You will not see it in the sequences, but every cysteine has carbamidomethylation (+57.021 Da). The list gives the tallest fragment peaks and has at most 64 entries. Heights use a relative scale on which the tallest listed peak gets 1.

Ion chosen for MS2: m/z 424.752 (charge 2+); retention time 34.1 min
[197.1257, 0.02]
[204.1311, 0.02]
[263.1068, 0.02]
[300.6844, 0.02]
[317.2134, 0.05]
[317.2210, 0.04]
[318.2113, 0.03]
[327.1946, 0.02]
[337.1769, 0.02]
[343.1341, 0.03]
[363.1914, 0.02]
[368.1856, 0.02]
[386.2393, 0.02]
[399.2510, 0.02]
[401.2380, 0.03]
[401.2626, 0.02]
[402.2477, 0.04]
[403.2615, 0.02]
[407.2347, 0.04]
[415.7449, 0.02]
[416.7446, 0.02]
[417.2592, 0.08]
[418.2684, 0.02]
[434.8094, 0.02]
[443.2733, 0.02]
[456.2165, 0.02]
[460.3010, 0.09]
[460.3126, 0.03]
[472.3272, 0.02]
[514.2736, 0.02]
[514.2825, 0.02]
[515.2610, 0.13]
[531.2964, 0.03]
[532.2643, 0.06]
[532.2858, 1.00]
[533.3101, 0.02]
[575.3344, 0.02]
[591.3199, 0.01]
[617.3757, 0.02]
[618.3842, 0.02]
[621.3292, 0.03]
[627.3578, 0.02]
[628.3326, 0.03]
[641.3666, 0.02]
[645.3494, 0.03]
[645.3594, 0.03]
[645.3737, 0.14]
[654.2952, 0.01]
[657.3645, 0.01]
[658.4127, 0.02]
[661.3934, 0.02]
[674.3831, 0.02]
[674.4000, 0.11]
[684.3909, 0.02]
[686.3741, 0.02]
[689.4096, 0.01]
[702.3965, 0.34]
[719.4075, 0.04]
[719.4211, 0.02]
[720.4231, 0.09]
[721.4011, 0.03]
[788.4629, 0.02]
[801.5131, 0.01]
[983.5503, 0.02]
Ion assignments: 204.1311 is y2, 317.2210 is y3, 399.2510 is b3-H2O, 415.7449 is precursor-H2O^2+, 417.2592 is b3, 514.2736 is b4-H2O, 515.2610 is b4-NH3, 532.2858 is b4, 617.3757 is a5, 627.3578 is b5-H2O, 645.3737 is b5, 674.3831 is y6-H2O, 674.4000 is a6, 684.3909 is b6-H2O, 702.3965 is b6
Top hit: RLFDLGK
Posterior probability: 75%
Other candidates: none
Precursor neutral mass: 847.489 Da

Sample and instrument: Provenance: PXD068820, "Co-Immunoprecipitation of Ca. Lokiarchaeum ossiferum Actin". Derived from Candidatus Lokiarchaeum ossiferum. Proteins were subjected to digestion with trypsin. Which instrument? timsTOF HT.